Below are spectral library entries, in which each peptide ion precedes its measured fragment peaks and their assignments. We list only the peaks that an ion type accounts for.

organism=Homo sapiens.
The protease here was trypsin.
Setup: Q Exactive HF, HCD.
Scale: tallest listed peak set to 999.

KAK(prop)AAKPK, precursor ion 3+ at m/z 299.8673
[526.333,30] <b_5>
[514.335,159] <y_5>
[509.310,35] <b_5-NH3>
[455.301,41] <b_4>
[443.297,72] <y_4>
[438.271,60] <b_4-NH3>
[385.251,92] <y_7++>
[384.261,58] <b_3>
[372.260,55] <y_3>
[367.234,75] <b_3-NH3>
[349.732,77] <y_6++>
[327.202,68] <int. AK(prop)A>
[294.193,227] <precursor-NH3+++>
[244.166,296] <y_2>
[227.139,28] <y_2-NH3>
[226.155,116] <y_2-H2O>
[200.140,47] <b_2>
[147.113,80] <y_1>
[130.087,54] <y_1-NH3>
[129.103,547] <y_1-H2O>
[101.108,64] <a_1>
[84.082,999] <immonium K-NH3>
[70.066,190] <immonium P>
ID confidence: very likely, 90%

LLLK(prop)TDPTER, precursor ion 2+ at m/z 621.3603
[1015.547,452] <y_8>
[902.461,470] <y_7>
[718.338,702] <y_6>
[617.291,175] <y_5>
[508.277,136] <y_8++>
[502.264,999] <y_4>
[451.734,151] <y_7++>
[411.296,82] <int. LLK(prop)>
[298.213,215] <int. LK(prop)>
[227.176,482] <b_2>
[199.181,528] <a_2>
[175.120,246] <y_1>
[86.097,642] <immonium L/I>
ID confidence: very likely, 90%

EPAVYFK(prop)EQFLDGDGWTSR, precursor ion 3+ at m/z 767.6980
[1410.624,153] <y_12>
[1153.529,255] <y_10>
[1006.462,453] <y_9>
[893.373,999] <y_8>
[778.348,827] <y_7>
[721.332,152] <y_6>
[703.318,112] <y_6-H2O>
[624.305,131] <int. YFK(prop)E>
[606.302,677] <y_5>
[379.198,181] <b_4-H2O>
[363.201,142] <y_3>
[268.166,341] <int. PAV>
[258.109,102] <int. EQ>
[175.119,265] <y_1>
[169.098,483] <int. PA>
ID confidence: very likely, 90%